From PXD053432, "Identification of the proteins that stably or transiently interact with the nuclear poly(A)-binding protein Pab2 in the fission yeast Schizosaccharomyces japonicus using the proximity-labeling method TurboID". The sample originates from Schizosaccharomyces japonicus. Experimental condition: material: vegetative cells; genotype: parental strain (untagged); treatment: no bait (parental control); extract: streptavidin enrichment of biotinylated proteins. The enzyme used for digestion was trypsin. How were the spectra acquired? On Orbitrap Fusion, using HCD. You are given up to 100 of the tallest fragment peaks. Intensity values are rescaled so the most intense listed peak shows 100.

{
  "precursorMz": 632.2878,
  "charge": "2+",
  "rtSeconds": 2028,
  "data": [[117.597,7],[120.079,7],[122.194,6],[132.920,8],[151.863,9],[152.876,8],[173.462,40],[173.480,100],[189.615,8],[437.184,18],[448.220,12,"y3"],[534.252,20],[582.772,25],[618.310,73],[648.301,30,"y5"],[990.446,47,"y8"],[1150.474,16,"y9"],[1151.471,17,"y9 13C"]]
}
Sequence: LC(+57.02)DQVAEWDK
Estimated confidence: highly likely
Alternative assignments: none
Modifications: carbamidomethylation on C2
Formula: C54H82N14O19S
Monoisotopic mass: 1262.5601 Da
Mass error: +0.7 ppm
Explained intensity: 27%
Backbone bonds with an ion: 4 of 9
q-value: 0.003
Protein's organism: Schizosaccharomyces japonicus
Precursor neutral mass: 1262.561 Da